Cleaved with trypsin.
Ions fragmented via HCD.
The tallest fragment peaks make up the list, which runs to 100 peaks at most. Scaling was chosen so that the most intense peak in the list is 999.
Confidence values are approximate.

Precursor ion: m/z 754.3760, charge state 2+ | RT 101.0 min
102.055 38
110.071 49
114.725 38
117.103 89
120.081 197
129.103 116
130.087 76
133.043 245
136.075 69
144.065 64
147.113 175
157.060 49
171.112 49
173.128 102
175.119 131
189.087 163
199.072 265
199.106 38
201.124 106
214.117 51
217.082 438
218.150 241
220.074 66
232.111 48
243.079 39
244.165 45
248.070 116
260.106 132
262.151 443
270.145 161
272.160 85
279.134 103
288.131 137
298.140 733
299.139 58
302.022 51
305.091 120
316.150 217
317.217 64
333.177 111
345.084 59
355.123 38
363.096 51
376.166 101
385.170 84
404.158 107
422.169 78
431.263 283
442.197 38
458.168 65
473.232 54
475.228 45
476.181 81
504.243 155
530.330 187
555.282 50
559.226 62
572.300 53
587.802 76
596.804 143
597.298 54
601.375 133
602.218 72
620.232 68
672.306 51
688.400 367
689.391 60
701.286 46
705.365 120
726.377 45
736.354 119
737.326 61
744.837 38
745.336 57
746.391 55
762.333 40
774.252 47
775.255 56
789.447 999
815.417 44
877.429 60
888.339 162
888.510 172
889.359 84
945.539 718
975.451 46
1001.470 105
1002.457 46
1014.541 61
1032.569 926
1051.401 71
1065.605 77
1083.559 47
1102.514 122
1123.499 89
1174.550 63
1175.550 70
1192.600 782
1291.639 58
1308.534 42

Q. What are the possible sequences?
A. DTVC[Carbamidomethyl]SGVTSAVNVAK - very strong

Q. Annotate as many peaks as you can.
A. {"129.103": "y1-H2O", "130.087": "y1-NH3", "133.043": "Imm-C(cam)", "147.113": "y1", "171.112": "int. AV", "189.087": "a2", "199.072": "b2-H2O", "201.124": "y2-NH3", "214.117": "int. VN", "217.082": "b2", "218.150": "y2", "220.074": "int. C[Carbamidomethyl]S-CO", "232.111": "int. VC[Carbamidomethyl]-CO", "248.070": "int. C[Carbamidomethyl]S", "260.106": "int. VC[Carbamidomethyl]", "298.140": "b3-H2O", "305.091": "int. C[Carbamidomethyl]SG", "316.150": "b3", "317.217": "y3", "404.158": "int. VC[Carbamidomethyl]SG", "431.263": "y4", "458.168": "b4-H2O", "476.181": "b4", "530.330": "y5", "587.802": "y12-H2O^2", "596.804": "y12^2", "620.232": "b6", "688.400": "y7", "701.286": "b7-H2O", "789.447": "y8", "888.510": "y9", "945.539": "y10", "1032.569": "y11", "1192.600": "y12"}

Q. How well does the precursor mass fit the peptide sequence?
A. +1.7 ppm, based on a calculated m/z of 754.3747.

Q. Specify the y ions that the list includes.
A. y1, y2, y3, y4, y5, y7, y8, y9, y10, y11 and y12.